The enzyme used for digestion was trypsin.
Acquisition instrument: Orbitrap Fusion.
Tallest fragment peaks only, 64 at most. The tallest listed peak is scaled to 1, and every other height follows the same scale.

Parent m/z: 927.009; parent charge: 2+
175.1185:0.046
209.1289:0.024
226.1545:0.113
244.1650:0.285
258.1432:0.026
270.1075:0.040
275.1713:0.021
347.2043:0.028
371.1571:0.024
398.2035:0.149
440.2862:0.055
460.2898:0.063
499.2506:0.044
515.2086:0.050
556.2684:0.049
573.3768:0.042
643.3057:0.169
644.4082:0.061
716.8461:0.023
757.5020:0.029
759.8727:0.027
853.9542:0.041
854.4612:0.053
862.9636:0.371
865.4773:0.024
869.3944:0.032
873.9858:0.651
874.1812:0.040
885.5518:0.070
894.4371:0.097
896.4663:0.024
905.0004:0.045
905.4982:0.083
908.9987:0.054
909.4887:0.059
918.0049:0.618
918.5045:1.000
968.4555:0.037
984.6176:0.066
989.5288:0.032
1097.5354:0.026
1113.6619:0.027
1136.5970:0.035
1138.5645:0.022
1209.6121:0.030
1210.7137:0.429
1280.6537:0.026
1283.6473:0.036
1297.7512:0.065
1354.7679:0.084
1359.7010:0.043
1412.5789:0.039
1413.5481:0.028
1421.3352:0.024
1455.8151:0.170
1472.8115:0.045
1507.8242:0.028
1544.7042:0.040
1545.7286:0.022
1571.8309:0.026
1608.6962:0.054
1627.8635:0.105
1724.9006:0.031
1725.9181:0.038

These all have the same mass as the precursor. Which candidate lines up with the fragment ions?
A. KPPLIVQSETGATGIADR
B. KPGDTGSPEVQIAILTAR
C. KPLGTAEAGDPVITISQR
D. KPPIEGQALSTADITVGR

B, KPGDTGSPEVQIAILTAR.

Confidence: high, 99%
Interpreted peaks:
175.1185: y1
209.1289: b2-NH3
226.1545: b2
270.1075: int. PGD
347.2043: y3
371.1571: int. PGDT
398.2035: b4
460.2898: y4
499.2506: b5
515.2086: int. PGDTGS
556.2684: b6
573.3768: y5
643.3057: b7
644.4082: y6
757.5020: y7
853.9542: y17-H2O^2
854.4612: y17-H2O^2+i
862.9636: y17^2
869.3944: b9
885.5518: y8
918.0049: prec-H2O^2
918.5045: prec-NH3^2
984.6176: y9
1113.6619: y10
1209.6121: b12
1210.7137: y11
1280.6537: b13
1297.7512: y12
1354.7679: y13
1455.8151: y14
1627.8635: y16
1724.9006: y17
1725.9181: y17+i